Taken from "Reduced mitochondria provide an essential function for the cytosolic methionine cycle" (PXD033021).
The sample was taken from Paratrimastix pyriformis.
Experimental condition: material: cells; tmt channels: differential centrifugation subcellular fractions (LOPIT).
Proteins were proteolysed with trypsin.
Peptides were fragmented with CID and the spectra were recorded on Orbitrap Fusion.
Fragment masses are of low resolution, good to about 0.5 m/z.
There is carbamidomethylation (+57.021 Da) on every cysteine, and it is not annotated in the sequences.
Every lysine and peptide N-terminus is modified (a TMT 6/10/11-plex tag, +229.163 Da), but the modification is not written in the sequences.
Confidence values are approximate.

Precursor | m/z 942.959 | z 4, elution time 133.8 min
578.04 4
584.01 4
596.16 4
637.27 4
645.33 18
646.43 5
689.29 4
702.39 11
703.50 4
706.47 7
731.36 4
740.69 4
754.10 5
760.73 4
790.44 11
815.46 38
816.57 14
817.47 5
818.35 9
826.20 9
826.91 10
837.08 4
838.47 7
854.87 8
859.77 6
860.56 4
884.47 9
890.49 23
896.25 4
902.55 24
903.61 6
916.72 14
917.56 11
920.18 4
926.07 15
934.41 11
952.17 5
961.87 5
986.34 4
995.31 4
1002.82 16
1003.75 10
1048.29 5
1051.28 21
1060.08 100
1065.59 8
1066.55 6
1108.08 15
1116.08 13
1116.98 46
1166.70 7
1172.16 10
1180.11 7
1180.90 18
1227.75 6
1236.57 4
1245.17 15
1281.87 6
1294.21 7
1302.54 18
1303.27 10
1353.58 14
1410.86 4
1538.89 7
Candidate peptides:
#1 VCGVGISYTDEQINTAIQEAFAAHRDEIM(+15.99)ER: very high
Molecular formula: C157[13C]4H255N44[15N]O55S2; Calculated mass: 3767.8086 Da; Bond coverage: 12 of 30; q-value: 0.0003; Protein: glutamine--tRNA ligase (PAPYR_2615, A0ABQ8URK0); Location: 84-114; Taxon: Paratrimastix pyriformis; Stretches of unproven order: V1-V4, D10-E11, I13-N14, I17-E19, A20-R31
Fragment ions:
578.04 4 unknown
584.01 4 unknown
596.16 4 unknown
637.27 4 unknown
645.33 18 b4
646.43 5 b4 isotope
689.29 4 unknown
702.39 11 b5
703.50 4 b5 isotope
706.47 7 unknown
731.36 4 y12^2
740.69 4 unknown
754.10 5 unknown
760.73 4 unknown
790.44 11 unknown
815.46 38 b6
816.57 14 b6 isotope
817.47 5 unknown
818.35 9 unknown
826.20 9 unknown
826.91 10 unknown
837.08 4 unknown
838.47 7 unknown
854.87 8 unknown
859.77 6 unknown
860.56 4 unknown
884.47 9 b7-18
890.49 23 unknown
896.25 4 unknown
902.55 24 b7
903.61 6 b7 isotope
916.72 14 y15^2
917.56 11 unknown
920.18 4 unknown
926.07 15 unknown
934.41 11 b15^2
952.17 5 y16^2
961.87 5 unknown
986.34 4 unknown
995.31 4 unknown
1002.82 16 y17^2
1003.75 10 unknown
1048.29 5 unknown
1051.28 21 unknown
1060.08 100 unknown
1065.59 8 b8
1066.55 6 b8 isotope
1108.08 15 unknown
1116.08 13 y19^2
1116.98 46 unknown
1166.70 7 b9
1172.16 10 unknown
1180.11 7 y20^2
1180.90 18 unknown
1227.75 6 unknown
1236.57 4 unknown
1245.17 15 unknown
1281.87 6 unknown
1294.21 7 unknown
1302.54 18 y22^2
1303.27 10 unknown
1353.58 14 unknown
1410.86 4 unknown
1538.89 7 unknown